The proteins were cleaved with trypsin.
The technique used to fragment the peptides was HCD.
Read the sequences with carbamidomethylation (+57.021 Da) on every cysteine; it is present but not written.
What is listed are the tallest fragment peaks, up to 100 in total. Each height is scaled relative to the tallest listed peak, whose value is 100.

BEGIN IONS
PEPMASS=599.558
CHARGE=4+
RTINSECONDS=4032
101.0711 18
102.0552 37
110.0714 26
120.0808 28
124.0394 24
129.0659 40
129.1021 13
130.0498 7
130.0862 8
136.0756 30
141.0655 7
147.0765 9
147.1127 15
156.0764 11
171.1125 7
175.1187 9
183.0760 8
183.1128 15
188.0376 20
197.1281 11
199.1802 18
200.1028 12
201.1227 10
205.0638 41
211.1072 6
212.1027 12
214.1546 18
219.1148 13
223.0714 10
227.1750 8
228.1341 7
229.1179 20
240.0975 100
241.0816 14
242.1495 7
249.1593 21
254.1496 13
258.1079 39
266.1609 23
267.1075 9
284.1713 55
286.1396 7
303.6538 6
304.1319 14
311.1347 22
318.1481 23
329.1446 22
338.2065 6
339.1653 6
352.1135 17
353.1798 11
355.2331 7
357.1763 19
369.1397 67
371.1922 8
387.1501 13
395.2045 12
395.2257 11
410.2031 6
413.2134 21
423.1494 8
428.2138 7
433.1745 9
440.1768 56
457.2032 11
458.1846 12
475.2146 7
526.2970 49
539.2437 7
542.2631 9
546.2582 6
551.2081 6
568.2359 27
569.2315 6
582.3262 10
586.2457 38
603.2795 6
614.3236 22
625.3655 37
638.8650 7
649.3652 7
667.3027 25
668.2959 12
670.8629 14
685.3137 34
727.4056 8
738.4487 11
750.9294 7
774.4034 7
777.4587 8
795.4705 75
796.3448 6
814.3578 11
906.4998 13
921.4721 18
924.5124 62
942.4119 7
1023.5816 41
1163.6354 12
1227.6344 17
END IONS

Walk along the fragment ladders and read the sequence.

The precursor is at m/z 599.558, its charge is 4+, and its neutral mass is 2394.203 Da.

y-ion series, C-terminus onward, starting at 19.018 (water plus a proton):
y1 147.1127: +128.0949 = K
y2 284.1713: +137.0586 = H
y3 413.2134: +129.0421 = E
y4 526.2970: +113.0836 = L/I
y5 625.3655: +99.0685 = V
y6 738.4487: +113.0832 = L/I
y7 795.4705: +57.0218 = G
y8 924.5124: +129.0419 = E
y9 1023.5816: +99.0692 = V
y11 1227.6344: +204.0528 = tentatively G + M(+15.99), order unknown
From the end of the y ladder to the whole peptide (MH+): 1167.58 = unidentified residues

Series: b; read from: N-terminus; start: a proton (1.007):
b2 258.1079: +257.1006 = tentatively A + W, or C(+57.02) + P, or E + Q, order unknown
b3 387.1501: +129.0422 = E
b4 458.1846: +71.0345 = A
b5 586.2457: +128.0611 = Q
b6 685.3137: +99.0680 = V
b7 814.3578: +129.0441 = E
b8 942.4119: +128.0541 = Q

Between the cleavages of b 942.4119 and y 1227.6344, by the precursor mass: 226.17 = perhaps L/I + L/I

Sequence with mass gaps: <257.1006>EAQVEQ<226.17><204.0528>VEGLVLEHK. L stands for leucine or isoleucine, which have the same mass.

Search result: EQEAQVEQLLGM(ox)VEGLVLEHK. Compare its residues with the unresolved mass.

The gap of 257.1006 is EQ, calculated 257.101.
The gap of 226.17 is LL, calculated 226.168.
The gap of 204.0528 is GM(ox), calculated 204.057.
Calculated mass 2394.210 Da; observed 2394.203 Da.

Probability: 99%
Marked peaks: immonium Q = 101.0711 | a(1) = 102.0552 | immonium H = 110.0714 | y(1)-H2O = 129.1021 | y(1)-NH3 = 130.0862 | y(1) = 147.1127 | int. LG = 171.1125 | int. LL-CO = 199.1802 | int. AQ = 200.1028 | int. VE-CO = 201.1227 | int. GM(ox) = 205.0638 | int. VE-H2O = 211.1072 | int. QL-CO = 214.1546 | int. LL = 227.1750 | int. QV = 228.1341 | int. VE = 229.1179 | b(2)-H2O = 240.0975 | b(2)-NH3 = 241.0816 | int. QL = 242.1495 | b(2) = 258.1079 | y(2)-H2O = 266.1609 | int. EH = 267.1075 | y(2) = 284.1713 | int. VEG = 286.1396 | int. GM(ox)V = 304.1319 | int. QEA-H2O = 311.1347 | int. LGM(ox) = 318.1481 | int. QEA = 329.1446 | int. QVE-H2O = 339.1653 | int. EQL-H2O = 353.1798 | int. QLL = 355.2331 | int. QVE = 357.1763 | b(3)-H2O = 369.1397 | int. EQL = 371.1922 | b(3) = 387.1501 | y(3)-H2O = 395.2045 | y(3) = 413.2134 | int. EAQV = 428.2138 | int. GM(ox)VE = 433.1745 | b(4)-H2O = 440.1768 | int. QEAQ = 457.2032 | b(4) = 458.1846 | y(4) = 526.2970 | b(5)-H2O = 568.2359 | y(11)-CH4SO^2 = 582.3262 | b(5) = 586.2457 | y(11)^2 = 614.3236 | y(5) = 625.3655 | y(12)-CH4SO^2 = 638.8650 | b(6)-H2O = 667.3027 | y(12)^2 = 670.8629 | b(6) = 685.3137 | y(13)^2 = 727.4056 | y(6) = 738.4487 | y(7)-H2O = 777.4587 | y(7) = 795.4705 | b(7)-H2O = 796.3448 | b(7) = 814.3578 | y(8)-H2O = 906.4998 | y(8) = 924.5124 | b(8) = 942.4119 | y(9) = 1023.5816 | y(11)-CH4SO = 1163.6354 | y(11) = 1227.6344